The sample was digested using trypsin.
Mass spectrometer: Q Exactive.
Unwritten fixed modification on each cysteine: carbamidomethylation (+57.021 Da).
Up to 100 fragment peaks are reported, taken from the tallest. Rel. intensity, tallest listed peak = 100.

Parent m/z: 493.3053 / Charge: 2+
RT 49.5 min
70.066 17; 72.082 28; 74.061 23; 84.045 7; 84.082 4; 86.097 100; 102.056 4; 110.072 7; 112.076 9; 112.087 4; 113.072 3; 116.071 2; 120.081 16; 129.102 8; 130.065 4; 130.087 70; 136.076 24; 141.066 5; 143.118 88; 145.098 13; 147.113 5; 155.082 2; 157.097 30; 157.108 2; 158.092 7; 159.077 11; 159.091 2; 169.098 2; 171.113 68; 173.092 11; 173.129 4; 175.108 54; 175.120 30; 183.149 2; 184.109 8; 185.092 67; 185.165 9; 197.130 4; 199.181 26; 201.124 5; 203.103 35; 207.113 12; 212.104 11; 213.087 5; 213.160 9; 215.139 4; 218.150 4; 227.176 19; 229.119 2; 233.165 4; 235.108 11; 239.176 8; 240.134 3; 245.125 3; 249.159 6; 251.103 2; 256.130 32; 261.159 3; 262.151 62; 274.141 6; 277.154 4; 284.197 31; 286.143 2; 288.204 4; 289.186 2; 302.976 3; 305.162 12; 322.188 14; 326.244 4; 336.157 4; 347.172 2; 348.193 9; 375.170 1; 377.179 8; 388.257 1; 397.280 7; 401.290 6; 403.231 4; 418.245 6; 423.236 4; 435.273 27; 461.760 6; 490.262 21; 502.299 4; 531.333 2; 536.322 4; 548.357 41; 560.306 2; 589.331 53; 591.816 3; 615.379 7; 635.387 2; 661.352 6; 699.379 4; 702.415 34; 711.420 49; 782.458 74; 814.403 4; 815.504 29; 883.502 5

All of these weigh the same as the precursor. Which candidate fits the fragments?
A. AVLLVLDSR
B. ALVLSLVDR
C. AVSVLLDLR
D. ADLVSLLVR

Answer: A

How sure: firm, 99%
Identified fragments: 86.097 (Imm-L/I); 143.118 (a2); 171.113 (b2); 262.151 (y2); 589.331 (y5); 702.415 (y6); 284.197 (b3); 175.120 (y1); 815.504 (y7); 72.082 (Imm-V); 490.262 (y4); 377.179 (y3); 397.280 (b4); 158.092 (y1-17); 326.244 (internal VLL); 112.087 (Imm-R-17); 245.125 (y2-17); 157.108 (y1-18)
Probable second peptide in the scan: TTAYLLFR (2+), giving 203.103 (b2); 274.141 (b3); 322.188 (y2); 435.273 (y3); 548.357 (y4); 711.420 (y5); 782.458 (y6); 883.502 (y7)